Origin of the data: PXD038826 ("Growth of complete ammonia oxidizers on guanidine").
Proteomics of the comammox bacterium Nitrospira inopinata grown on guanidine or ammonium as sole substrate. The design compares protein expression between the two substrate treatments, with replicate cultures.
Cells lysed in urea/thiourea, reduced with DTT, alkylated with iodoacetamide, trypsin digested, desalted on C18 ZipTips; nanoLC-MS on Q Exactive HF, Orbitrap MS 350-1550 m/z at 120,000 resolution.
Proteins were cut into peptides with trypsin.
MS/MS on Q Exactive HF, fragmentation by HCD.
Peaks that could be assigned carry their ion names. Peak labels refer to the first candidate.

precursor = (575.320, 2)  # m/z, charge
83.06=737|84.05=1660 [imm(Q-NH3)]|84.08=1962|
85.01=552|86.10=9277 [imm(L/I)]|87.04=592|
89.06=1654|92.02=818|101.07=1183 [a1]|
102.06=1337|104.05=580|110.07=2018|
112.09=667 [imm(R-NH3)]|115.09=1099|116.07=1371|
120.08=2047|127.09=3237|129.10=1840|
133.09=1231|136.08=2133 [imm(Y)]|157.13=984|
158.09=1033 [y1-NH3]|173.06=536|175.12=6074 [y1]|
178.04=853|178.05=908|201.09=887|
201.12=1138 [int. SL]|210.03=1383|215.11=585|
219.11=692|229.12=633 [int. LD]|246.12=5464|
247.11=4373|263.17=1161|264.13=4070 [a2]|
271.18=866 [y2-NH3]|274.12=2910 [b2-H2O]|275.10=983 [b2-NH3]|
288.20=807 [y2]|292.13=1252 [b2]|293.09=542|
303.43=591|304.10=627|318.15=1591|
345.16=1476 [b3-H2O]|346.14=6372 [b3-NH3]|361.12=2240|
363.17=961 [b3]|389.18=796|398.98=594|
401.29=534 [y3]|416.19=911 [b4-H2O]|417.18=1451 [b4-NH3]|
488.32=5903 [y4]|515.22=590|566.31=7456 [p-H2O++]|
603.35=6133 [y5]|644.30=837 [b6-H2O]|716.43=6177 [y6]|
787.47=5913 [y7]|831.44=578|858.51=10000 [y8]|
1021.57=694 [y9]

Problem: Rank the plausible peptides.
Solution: QYAALDSLLR (prob. 0.99)

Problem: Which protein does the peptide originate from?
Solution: Flagellar hook-associated protein 2 (NITINOP_2270, A0A0S4KVN8), residues 434 to 443.